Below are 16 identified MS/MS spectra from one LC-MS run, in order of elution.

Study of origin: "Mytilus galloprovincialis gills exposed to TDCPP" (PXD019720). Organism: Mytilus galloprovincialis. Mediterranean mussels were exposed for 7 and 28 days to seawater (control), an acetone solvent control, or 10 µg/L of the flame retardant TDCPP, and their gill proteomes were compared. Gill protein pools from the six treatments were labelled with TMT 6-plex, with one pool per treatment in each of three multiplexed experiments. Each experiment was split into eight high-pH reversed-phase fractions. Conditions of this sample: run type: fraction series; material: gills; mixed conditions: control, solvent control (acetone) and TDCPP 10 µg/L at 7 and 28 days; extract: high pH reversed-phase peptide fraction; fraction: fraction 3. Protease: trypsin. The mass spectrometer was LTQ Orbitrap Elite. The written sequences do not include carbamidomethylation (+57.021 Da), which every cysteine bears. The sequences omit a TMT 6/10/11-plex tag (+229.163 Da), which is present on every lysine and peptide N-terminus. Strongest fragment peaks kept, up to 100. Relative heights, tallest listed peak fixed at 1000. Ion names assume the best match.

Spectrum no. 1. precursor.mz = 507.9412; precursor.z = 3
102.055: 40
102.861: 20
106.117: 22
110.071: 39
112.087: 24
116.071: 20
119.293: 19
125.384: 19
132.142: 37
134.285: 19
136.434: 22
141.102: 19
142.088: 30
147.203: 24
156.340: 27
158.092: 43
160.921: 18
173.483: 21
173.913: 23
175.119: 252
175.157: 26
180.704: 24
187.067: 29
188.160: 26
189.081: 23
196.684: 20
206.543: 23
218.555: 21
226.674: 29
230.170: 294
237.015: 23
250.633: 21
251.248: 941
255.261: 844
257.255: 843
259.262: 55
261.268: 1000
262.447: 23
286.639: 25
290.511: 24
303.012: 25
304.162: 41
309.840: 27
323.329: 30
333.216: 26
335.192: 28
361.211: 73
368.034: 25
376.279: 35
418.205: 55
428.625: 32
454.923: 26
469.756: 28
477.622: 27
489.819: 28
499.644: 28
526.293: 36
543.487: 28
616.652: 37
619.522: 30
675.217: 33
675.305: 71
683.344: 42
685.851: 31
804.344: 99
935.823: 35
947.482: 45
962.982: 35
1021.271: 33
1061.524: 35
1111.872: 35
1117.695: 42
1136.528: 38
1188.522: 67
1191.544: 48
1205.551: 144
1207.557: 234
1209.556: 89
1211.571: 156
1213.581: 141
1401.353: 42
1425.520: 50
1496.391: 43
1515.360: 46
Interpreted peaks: 175.12 (y(1)), 304.16 (y(2)), 418.21 (y(3)), 675.31 (y(5)), 804.34 (y(6)), 361.21 (b(1)), 158.09 (y(1)-NH3), 333.22 (a(1)), 102.06 (imm E), 112.09 (imm R-NH3), 230.17 (whole tag)
Peptide: MKEQENER, high, 90%

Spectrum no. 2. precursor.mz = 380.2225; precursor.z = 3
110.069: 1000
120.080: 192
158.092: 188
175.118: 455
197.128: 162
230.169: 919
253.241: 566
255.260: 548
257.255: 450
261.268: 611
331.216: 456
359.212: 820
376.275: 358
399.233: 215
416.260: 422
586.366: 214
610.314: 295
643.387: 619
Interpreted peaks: 175.12 (y(1)), 416.26 (y(3)), 586.37 (y(5)), 643.39 (y(6)), 359.21 (b(1)), 610.31 (b(4)), 158.09 (y(1)-NH3), 399.23 (y(3)-NH3), 331.22 (a(1)), 110.07 (imm H), 230.17 (whole tag)
Peptide: EHGGIQIR, very high, 99%

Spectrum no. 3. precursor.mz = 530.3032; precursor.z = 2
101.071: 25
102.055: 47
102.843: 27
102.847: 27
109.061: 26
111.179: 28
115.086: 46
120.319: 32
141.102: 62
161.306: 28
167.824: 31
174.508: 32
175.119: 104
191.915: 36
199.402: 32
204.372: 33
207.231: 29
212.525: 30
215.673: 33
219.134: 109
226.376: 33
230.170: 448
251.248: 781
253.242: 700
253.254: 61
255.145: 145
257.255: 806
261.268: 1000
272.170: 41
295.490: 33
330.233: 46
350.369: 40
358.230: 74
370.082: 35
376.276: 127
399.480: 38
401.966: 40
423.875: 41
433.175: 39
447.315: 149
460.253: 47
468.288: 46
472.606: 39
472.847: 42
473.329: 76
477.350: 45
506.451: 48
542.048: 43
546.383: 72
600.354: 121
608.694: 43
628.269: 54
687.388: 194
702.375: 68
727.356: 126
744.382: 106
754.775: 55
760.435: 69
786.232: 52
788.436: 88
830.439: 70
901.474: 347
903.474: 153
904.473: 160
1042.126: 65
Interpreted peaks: 175.12 (y(1)), 272.17 (y(2)), 460.25 (y(4)), 702.38 (y(6)), 358.23 (b(1)), 600.35 (b(3)), 687.39 (b(4)), 788.44 (b(5)), 255.15 (y(2)-NH3), 330.23 (a(1)), 760.44 (a(5)), 101.07 (imm Q), 102.06 (imm E), 230.17 (whole tag)
Peptide: QLESTPR, high, 90%

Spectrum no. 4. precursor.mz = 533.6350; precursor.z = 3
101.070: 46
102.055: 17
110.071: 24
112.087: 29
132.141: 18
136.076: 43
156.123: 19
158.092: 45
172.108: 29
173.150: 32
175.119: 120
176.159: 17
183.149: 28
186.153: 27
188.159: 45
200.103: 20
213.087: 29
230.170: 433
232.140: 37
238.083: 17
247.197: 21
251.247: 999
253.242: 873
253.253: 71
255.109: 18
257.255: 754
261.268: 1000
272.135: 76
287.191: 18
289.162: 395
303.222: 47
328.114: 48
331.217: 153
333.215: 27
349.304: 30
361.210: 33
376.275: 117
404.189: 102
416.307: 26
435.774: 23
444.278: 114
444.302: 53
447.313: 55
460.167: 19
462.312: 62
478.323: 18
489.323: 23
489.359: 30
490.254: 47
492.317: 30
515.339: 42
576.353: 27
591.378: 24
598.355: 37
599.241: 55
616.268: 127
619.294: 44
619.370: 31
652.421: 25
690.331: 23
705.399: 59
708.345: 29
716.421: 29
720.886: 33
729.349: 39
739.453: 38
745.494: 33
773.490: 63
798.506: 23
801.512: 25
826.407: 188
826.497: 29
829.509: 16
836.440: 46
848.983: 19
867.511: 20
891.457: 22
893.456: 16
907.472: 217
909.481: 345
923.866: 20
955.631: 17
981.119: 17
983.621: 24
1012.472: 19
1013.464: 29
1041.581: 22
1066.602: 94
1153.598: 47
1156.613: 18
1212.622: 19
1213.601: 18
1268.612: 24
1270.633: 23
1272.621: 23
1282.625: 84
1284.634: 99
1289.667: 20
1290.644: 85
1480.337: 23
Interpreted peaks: 175.12 (y(1)), 289.16 (y(2)), 404.19 (y(3)), 616.27 (y(5)), 729.35 (y(6)), 826.41 (y(7)), 1012.47 (y(9)), 773.49 (b(3)), 435.77 (b(4)²⁺), 983.62 (b(5)), 492.32 (b(5)²⁺), 598.36 (b(7)²⁺), 158.09 (y(1)-NH3), 272.14 (y(2)-NH3), 599.24 (y(5)-NH3), 745.49 (a(3)), 955.63 (a(5)), 102.06 (imm E), 112.09 (imm R-NH3), 230.17 (whole tag)
Peptide: KGEPLPDDNR, very high, 99%

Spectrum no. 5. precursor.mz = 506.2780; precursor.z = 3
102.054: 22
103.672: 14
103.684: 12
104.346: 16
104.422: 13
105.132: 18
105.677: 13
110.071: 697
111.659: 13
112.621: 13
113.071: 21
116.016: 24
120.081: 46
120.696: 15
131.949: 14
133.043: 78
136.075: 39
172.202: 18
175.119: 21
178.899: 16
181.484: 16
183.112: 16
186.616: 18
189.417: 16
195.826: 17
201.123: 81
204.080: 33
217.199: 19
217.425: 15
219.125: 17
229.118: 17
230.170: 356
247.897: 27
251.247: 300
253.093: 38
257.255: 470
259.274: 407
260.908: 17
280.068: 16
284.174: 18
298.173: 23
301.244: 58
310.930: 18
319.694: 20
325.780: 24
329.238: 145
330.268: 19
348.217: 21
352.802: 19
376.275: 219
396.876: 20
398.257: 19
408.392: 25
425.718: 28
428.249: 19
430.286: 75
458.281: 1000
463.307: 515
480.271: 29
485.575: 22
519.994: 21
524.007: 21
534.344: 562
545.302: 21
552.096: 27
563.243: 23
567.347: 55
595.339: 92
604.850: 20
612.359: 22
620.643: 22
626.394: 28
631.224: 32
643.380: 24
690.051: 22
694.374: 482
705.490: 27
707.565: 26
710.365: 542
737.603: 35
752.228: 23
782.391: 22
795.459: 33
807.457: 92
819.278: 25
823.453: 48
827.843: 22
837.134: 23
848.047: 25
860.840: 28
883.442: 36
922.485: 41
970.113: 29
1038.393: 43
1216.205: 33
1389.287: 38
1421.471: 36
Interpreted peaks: 376.28 (y(1)), 463.31 (y(2)), 534.34 (y(3)), 694.37 (y(4)), 807.46 (y(5)), 922.49 (y(6)), 329.24 (b(1)), 458.28 (b(2)), 595.34 (b(3)), 298.17 (b(3)²⁺), 710.37 (b(4)), 823.45 (b(5)), 301.24 (a(1)), 430.29 (a(2)), 567.35 (a(3)), 795.46 (a(5)), 201.12 (internal-DL-CO), 229.12 (internal-DL), 253.09 (internal-HD), 102.05 (imm E), 110.07 (imm H), 133.04 (imm C(cam)), 230.17 (whole tag)
Peptide: VEHDLCASK, very high, 99%

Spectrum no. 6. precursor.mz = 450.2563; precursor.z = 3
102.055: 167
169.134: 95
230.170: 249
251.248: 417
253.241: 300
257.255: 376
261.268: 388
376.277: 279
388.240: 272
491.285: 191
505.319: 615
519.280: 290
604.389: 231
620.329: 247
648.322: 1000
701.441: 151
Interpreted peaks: 376.28 (y(1)), 505.32 (y(2)), 604.39 (y(3)), 701.44 (y(4)), 388.24 (b(2)), 519.28 (b(3)), 648.32 (b(4)), 491.29 (a(3)), 620.33 (a(4)), 102.06 (imm E), 230.17 (whole tag)
Peptide: GTMEPVEK, very high, 99%

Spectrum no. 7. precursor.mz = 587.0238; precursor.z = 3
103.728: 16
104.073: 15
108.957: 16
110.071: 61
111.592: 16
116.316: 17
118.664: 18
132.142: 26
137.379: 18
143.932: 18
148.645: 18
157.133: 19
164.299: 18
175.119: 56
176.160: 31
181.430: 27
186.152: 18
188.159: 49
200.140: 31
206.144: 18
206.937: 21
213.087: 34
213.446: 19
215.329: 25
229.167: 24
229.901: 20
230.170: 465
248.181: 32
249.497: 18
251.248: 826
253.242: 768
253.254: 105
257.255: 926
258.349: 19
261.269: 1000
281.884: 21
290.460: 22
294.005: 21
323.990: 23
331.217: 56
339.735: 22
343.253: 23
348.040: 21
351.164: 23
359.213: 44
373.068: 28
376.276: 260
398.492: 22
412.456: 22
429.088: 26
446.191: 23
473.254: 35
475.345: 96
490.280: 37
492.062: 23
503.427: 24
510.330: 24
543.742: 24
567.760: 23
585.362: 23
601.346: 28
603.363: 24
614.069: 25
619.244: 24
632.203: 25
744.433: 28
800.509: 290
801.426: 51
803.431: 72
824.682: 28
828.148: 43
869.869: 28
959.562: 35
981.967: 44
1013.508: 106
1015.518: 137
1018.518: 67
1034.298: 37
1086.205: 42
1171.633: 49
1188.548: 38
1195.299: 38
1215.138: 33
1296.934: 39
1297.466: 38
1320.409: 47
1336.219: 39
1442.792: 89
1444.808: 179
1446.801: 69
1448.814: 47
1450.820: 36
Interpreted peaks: 376.28 (y(1)), 475.35 (y(2)), 800.51 (y(5)), 359.21 (b(1)), 473.25 (b(2)), 959.56 (b(4)), 1171.63 (b(6)), 331.22 (a(1)), 230.17 (whole tag)
Peptide: ENKEPDIVK, high, 90%

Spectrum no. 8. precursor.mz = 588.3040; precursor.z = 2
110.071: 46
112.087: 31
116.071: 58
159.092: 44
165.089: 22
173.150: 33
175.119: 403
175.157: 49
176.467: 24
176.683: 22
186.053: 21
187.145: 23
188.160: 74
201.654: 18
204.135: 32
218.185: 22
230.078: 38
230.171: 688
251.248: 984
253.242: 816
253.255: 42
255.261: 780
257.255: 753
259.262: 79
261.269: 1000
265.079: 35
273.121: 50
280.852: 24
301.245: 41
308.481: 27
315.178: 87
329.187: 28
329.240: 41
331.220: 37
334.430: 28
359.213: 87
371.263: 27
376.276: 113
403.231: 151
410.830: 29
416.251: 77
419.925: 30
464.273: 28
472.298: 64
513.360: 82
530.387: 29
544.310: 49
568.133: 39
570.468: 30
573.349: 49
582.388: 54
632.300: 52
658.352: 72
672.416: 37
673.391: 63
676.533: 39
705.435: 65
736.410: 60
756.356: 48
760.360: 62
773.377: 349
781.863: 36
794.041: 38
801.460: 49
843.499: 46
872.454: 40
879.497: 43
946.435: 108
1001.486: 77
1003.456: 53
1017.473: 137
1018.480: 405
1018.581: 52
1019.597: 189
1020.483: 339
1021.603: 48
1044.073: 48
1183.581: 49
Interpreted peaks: 175.12 (y(1)), 403.23 (y(3)), 632.30 (y(5)), 760.36 (y(6)), 416.25 (b(1)), 544.31 (b(2)), 658.35 (b(3)), 773.38 (b(4)), 1001.49 (b(6)), 273.12 (y(2)-NH3), 756.36 (b(4)-NH3), 112.09 (imm R-NH3), 159.09 (imm W), 230.17 (whole tag)
Peptide: WQNDLDR, high, 90%

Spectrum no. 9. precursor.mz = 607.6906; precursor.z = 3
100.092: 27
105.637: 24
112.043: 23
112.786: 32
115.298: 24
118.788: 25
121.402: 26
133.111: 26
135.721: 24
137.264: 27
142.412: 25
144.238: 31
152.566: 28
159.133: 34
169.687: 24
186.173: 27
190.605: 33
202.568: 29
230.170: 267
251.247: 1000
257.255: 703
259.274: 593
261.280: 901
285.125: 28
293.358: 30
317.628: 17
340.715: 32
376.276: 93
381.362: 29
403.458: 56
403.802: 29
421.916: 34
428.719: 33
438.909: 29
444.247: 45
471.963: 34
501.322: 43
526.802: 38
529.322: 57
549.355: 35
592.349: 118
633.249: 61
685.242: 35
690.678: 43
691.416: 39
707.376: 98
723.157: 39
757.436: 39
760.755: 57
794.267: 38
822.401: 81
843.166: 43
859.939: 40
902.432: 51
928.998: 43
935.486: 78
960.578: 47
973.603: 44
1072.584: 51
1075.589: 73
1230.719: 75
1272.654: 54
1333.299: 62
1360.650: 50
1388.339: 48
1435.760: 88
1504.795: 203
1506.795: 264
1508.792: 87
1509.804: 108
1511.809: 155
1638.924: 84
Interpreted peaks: 376.28 (y(1)), 592.35 (y(3)), 707.38 (y(4)), 822.40 (y(5)), 935.49 (y(6)), 529.32 (b(3)), 501.32 (a(3)), 230.17 (whole tag)
Peptide: EGLKLDDSEK, high, 90%

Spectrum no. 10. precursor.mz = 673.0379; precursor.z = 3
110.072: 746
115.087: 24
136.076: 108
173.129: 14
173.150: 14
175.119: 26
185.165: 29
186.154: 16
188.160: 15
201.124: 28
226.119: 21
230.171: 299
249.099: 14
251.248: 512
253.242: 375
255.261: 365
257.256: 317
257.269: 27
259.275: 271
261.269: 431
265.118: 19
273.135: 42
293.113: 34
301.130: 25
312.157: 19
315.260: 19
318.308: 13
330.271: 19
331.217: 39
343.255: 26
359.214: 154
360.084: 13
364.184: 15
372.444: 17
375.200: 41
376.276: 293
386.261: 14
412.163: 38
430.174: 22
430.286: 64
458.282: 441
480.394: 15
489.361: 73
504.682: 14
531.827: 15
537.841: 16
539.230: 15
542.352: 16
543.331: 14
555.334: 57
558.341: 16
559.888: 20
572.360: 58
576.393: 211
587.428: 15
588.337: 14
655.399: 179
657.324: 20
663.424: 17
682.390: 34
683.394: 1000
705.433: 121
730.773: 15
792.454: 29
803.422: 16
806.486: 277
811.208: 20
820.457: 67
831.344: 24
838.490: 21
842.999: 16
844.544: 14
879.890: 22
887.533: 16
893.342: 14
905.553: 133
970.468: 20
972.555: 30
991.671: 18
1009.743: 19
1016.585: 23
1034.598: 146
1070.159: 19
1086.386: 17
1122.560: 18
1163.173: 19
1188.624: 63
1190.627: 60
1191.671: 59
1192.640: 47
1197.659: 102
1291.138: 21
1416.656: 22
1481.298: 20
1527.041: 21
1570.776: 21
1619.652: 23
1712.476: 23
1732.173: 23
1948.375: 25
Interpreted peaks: 376.28 (y(1)), 489.36 (y(2)), 576.39 (y(3)), 705.43 (y(4)), 806.49 (y(5)), 905.55 (y(6)), 1034.60 (y(7)), 1197.66 (y(8)), 359.21 (b(1)), 458.28 (b(2)), 555.33 (b(3)), 683.39 (b(4)), 820.46 (b(5)), 1016.59 (y(7)-H2O), 803.42 (b(5)-NH3), 331.22 (a(1)), 430.29 (a(2)), 655.40 (a(4)), 792.45 (a(5)), 173.13 (internal-VT-CO), 201.12 (internal-VT), 226.12 (internal-PQ), 265.12 (internal-YE-CO), 273.14 (internal-HY-CO), 293.11 (internal-YE), 301.13 (internal-HY), 412.16 (internal-HYE-H2O), 430.17 (internal-HYE), 110.07 (imm H), 136.08 (imm Y), 230.17 (whole tag)
Peptide: EVPQHYEVTESIK, very high, 99%

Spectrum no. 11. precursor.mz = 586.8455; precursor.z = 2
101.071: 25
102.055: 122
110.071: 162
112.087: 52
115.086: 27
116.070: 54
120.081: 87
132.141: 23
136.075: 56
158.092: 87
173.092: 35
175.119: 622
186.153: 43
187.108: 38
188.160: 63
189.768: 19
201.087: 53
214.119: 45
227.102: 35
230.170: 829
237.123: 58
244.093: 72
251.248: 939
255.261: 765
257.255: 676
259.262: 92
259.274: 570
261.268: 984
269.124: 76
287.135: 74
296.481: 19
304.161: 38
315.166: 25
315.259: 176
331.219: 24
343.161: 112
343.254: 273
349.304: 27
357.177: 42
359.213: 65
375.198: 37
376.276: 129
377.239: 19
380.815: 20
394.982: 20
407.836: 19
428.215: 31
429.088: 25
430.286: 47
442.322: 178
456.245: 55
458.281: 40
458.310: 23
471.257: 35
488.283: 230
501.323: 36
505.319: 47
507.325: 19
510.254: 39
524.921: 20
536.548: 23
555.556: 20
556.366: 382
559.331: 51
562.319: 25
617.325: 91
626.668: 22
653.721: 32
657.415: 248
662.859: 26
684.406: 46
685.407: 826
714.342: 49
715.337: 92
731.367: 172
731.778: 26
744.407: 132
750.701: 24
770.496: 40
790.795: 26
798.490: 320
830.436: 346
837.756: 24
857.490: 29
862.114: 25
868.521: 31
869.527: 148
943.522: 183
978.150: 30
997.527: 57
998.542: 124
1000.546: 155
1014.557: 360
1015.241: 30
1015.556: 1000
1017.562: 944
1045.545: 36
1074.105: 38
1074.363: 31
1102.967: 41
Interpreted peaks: 175.12 (y(1)), 304.16 (y(2)), 375.20 (y(3)), 488.28 (y(4)), 617.33 (y(5)), 731.37 (y(6)), 830.44 (y(7)), 343.25 (b(1)), 442.32 (b(2)), 556.37 (b(3)), 685.41 (b(4)), 798.49 (b(5)), 869.53 (b(6)), 158.09 (y(1)-NH3), 287.14 (y(2)-NH3), 471.26 (y(4)-NH3), 714.34 (y(6)-NH3), 315.26 (a(1)), 657.42 (a(4)), 770.50 (a(5)), 343.16 (internal-VNE), 357.18 (internal-NEL), 428.22 (internal-NELA), 456.25 (internal-VNEL), 102.06 (imm E), 112.09 (imm R-NH3), 230.17 (whole tag)
Peptide: LVNELAER, very high, 99%

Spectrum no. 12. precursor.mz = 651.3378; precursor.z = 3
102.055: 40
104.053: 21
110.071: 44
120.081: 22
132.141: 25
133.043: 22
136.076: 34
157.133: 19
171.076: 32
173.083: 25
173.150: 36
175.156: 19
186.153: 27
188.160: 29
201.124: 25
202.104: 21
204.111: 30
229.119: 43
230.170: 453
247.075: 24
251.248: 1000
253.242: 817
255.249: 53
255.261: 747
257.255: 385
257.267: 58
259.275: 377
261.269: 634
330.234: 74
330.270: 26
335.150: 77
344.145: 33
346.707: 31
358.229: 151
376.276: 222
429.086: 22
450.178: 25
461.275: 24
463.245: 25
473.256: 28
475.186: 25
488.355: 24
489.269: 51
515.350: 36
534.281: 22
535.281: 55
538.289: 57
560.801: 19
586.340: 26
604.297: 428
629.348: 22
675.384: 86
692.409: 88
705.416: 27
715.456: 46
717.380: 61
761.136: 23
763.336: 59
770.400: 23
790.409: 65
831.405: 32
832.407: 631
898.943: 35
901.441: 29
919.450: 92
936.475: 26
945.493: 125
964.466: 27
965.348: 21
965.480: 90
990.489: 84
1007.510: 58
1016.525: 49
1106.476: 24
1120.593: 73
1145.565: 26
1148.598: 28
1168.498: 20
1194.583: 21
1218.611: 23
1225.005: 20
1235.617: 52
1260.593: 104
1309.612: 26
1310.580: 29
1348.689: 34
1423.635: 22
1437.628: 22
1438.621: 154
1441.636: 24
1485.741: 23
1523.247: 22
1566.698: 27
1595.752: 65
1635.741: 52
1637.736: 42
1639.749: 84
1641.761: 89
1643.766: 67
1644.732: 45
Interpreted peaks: 376.28 (y(1)), 692.41 (y(3)), 346.71 (y(3)²⁺), 936.48 (y(5)), 1007.51 (y(6)), 1120.59 (y(7)), 560.80 (y(7)²⁺), 1235.62 (y(8)), 1348.69 (y(9)), 358.23 (b(1)), 489.27 (b(2)), 604.30 (b(3)), 717.38 (b(4)), 832.41 (b(5)), 945.49 (b(6)), 1016.53 (b(7)), 1145.57 (b(8)), 1260.59 (b(9)), 515.35 (y(2)-NH3), 675.38 (y(3)-NH3), 790.41 (y(4)-NH3), 919.45 (y(5)-NH3), 990.49 (y(6)-NH3), 1218.61 (y(8)-NH3), 330.23 (a(1)), 461.28 (a(2)), 344.15 (internal-DID), 475.19 (internal-MDID), 102.06 (imm E), 104.05 (imm M), 133.04 (imm C(cam)), 230.17 (whole tag)
Peptide: QMDIDLAEDCRK, very high, 99%

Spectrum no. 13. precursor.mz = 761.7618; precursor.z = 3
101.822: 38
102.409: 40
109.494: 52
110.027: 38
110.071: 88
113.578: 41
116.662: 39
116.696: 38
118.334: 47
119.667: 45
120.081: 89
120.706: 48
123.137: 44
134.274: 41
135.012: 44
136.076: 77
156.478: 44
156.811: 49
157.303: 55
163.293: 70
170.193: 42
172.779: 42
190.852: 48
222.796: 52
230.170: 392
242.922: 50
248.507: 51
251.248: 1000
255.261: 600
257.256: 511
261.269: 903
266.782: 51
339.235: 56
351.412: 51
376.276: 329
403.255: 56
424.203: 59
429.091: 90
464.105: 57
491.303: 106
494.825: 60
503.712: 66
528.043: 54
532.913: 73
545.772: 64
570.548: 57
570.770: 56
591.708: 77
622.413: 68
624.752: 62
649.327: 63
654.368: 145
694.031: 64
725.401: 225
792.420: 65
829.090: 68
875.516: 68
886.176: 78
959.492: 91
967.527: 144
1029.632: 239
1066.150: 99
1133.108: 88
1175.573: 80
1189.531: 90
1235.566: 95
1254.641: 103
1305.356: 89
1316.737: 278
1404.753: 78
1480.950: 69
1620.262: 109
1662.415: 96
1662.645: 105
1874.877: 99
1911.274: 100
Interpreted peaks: 376.28 (y(1)), 491.30 (y(2)), 654.37 (y(3)), 725.40 (y(4)), 967.53 (y(6)), 1254.64 (y(9)), 1029.63 (b(5)), 1316.74 (b(8)), 136.08 (imm Y), 230.17 (whole tag)
Peptide: DKLVDTADLEAYDK, high, 90%

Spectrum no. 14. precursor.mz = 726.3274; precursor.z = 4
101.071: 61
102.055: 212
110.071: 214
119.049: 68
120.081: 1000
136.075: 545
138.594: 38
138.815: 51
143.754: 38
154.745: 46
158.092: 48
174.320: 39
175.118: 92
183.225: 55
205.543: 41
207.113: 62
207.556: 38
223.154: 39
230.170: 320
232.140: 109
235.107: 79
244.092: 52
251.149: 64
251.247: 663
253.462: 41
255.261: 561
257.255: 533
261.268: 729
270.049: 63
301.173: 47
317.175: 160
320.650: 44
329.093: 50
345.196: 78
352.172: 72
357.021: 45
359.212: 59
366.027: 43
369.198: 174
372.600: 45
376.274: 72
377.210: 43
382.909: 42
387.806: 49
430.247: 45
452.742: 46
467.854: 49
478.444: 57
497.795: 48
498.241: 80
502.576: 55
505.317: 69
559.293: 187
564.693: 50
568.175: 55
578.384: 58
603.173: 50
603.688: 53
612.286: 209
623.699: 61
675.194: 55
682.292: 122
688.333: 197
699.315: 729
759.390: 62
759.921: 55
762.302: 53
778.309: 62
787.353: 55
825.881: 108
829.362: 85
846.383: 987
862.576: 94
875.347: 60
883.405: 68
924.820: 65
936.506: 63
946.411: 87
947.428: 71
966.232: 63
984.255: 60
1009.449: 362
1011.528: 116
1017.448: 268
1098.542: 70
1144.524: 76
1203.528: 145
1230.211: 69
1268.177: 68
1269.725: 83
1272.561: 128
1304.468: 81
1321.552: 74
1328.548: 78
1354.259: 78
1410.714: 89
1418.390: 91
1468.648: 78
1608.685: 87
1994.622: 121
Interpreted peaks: 175.12 (y(1)), 232.14 (y(2)), 369.20 (y(3)), 498.24 (y(4)), 612.29 (y(5)), 699.32 (y(6)), 846.38 (y(7)), 1009.45 (y(8)), 359.21 (b(1)), 430.25 (b(2)), 559.29 (b(3)), 825.88 (b(11)²⁺), 947.43 (b(13)²⁺), 158.09 (y(1)-NH3), 352.17 (y(3)-NH3), 682.29 (y(6)-NH3), 829.36 (y(7)-NH3), 207.11 (internal-SF-CO), 235.11 (internal-SF), 244.09 (internal-NE), 101.07 (imm Q), 102.06 (imm E), 110.07 (imm H), 120.08 (imm F), 136.08 (imm Y), 230.17 (whole tag)
Peptide: EAEWREEEQSFNEYFSNEHGR, very high, 99%
Probable co-eluting peptide: DIDDEEAWIKEK, charge 3, m/z 726.74; its peaks: 376.27 (y(1)), 505.32 (y(2)), 688.33 (b(4)), 862.58 (y(3)), 1017.45 (b(7)), 1203.53 (b(8))

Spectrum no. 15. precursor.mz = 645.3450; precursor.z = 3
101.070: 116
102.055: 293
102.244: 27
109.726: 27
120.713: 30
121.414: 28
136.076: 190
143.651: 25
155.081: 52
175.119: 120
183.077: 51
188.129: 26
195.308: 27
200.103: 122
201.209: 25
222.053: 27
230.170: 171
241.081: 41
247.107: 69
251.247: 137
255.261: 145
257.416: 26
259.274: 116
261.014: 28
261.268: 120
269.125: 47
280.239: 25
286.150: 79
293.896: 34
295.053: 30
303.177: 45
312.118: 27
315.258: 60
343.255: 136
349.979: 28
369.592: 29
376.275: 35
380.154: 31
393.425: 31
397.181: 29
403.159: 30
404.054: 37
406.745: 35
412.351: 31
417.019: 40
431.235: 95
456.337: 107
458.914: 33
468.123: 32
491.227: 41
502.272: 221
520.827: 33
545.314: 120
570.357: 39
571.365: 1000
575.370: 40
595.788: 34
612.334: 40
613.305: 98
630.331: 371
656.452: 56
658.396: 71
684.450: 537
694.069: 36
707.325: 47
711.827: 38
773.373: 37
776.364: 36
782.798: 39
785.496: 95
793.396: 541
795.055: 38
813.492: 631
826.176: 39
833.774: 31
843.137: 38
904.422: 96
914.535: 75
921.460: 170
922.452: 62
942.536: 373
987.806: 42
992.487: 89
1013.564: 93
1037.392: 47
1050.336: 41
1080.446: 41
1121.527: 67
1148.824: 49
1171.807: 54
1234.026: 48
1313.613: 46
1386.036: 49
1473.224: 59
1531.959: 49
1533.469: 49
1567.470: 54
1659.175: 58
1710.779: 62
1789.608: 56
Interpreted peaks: 175.12 (y(1)), 303.18 (y(2)), 431.24 (y(3)), 502.27 (y(4)), 630.33 (y(5)), 793.40 (y(6)), 921.46 (y(7)), 992.49 (y(8)), 1121.53 (y(9)), 343.26 (b(1)), 456.34 (b(2)), 571.37 (b(3)), 684.45 (b(4)), 813.49 (b(5)), 942.54 (b(6)), 1013.56 (b(7)), 286.15 (y(2)-NH3), 613.31 (y(5)-NH3), 776.36 (y(6)-NH3), 904.42 (y(7)-NH3), 315.26 (a(1)), 656.45 (a(4)), 785.50 (a(5)), 914.54 (a(6)), 200.10 (internal-AQ), 491.23 (internal-AQYQ), 101.07 (imm Q), 102.06 (imm E), 136.08 (imm Y), 230.17 (whole tag)
Peptide: LIDLEEAQYQAQQR, very high, 99%

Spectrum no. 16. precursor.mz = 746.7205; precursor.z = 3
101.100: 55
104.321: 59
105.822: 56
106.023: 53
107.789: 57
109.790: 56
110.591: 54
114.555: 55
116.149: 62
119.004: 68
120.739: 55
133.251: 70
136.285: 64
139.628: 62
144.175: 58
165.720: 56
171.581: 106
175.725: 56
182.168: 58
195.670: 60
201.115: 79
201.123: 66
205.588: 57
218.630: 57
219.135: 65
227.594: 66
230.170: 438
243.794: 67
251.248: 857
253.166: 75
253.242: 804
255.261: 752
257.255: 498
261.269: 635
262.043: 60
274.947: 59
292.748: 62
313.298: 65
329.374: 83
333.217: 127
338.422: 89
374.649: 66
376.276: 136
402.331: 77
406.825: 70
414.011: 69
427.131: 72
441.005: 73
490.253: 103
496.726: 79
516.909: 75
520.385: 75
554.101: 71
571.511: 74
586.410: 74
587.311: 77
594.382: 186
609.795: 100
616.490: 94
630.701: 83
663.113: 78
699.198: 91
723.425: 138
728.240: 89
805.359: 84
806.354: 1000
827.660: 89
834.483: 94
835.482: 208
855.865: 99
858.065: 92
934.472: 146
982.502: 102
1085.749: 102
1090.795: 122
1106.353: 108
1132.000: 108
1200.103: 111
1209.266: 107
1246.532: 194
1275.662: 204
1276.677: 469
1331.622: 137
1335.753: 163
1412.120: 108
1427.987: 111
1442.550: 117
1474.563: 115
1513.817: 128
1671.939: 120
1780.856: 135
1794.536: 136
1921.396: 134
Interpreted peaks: 376.28 (y(1)), 594.38 (y(3)), 723.43 (y(4)), 1335.75 (y(9)), 490.25 (b(2)), 806.35 (b(5)), 333.22 (a(1)), 230.17 (whole tag)
Peptide: MENSDPVEDLREAFK, very high, 99%